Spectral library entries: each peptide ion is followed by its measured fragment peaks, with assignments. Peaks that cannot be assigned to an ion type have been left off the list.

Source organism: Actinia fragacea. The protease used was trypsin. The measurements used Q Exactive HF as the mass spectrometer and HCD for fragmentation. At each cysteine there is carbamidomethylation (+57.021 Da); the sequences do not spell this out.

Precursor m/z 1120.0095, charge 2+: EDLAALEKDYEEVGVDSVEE
1. [102.055:203] [a1]
2. [245.078:345] [b2]
3. [259.093:1000] [y2-H2O]
4. [277.104:447] [y2]
5. [340.151:158] [b3-H2O]
6. [358.161:261] [b3]
7. [359.156:202] [internal GVDS]
8. [411.188:130] [b4-H2O]
9. [431.177:162] [internal DSVE]
10. [500.233:367] [b5]
11. [613.318:284] [b6]
12. [703.818:146] [b12(2+)]
13. [1148.543:189] [b10]
14. [1277.585:214] [b11]
15. [1406.627:277] [b12]
16. [1505.692:301] [b13]
17. [1562.702:135] [b14]
18. [1563.716:143] [b14 iso1]
ID confidence: confident

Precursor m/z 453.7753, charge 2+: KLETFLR
1. [101.108:84] [a1]
2. [102.055:118] [Imm-E]
3. [120.081:493] [Imm-F]
4. [158.092:52] [y1-NH3]
5. [175.119:265] [y1]
6. [215.140:51] [internal LE-CO]
7. [224.176:61] [b2-H2O]
8. [225.160:60] [b2-NH3]
9. [242.186:58] [b2]
10. [243.135:38] [internal LE]
11. [249.123:218] [internal TF]
12. [271.176:81] [y2-NH3]
13. [418.243:43] [y3-NH3]
14. [435.271:61] [y3]
15. [445.261:134] [parent-NH3(2+)]
16. [536.319:303] [y4]
17. [647.352:120] [y5-H2O]
18. [665.361:910] [y5]
19. [778.444:1000] [y6]
ID confidence: confident